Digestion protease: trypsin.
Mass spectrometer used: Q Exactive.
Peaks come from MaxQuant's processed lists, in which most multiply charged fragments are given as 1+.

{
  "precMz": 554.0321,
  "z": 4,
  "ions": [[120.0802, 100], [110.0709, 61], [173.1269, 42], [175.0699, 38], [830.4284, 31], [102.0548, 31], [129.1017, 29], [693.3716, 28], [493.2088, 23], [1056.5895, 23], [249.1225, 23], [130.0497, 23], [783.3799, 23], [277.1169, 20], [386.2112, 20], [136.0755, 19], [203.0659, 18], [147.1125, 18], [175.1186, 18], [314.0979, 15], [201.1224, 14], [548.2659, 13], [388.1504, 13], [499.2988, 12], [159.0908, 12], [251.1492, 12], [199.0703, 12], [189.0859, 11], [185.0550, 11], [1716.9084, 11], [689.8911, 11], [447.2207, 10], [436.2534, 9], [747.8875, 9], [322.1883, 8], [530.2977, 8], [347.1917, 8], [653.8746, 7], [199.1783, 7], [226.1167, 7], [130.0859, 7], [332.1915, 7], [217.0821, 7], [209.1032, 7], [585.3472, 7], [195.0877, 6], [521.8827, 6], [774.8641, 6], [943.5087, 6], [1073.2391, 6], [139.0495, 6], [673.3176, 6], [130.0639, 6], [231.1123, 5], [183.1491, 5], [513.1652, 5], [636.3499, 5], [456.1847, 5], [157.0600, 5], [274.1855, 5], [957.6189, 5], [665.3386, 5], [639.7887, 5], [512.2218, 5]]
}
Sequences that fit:
1. DSEFEEVAHLLIHGHLPNR	confident
Mods: none | Molecular formula: C98H149N29O30 | Monoisotopic mass: 2212.1025 Da | Share of listed intensity explained: 60% | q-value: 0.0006
Peak identities: 102.0548 -> Imm-E | 110.0709 -> Imm-H | 120.0802 -> Imm-F | 175.0699 -> a2 | 175.1186 -> y1 | 185.0550 -> b2-18 | 189.0859 -> SE-28 internal | 195.0877 -> HG internal | 199.0703 -> SE-18 internal | 203.0659 -> b2 | 209.1032 -> AH internal | 217.0821 -> SE internal | 249.1225 -> EF-28 internal | 251.1492 -> HL internal | 277.1169 -> EF internal | 314.0979 -> b3-18 | 322.1883 -> AHL internal | 347.1917 -> y6(2+) | 386.2112 -> y3 | 436.2534 -> y11(3+) | 499.2988 -> y4 | 585.3472 -> y10(2+) | 636.3499 -> y5 | 653.8746 -> y11(2+) | 693.3716 -> y6 | 830.4284 -> y7 | 943.5087 -> y8 | 1056.5895 -> y9 | 1716.9084 -> y15-18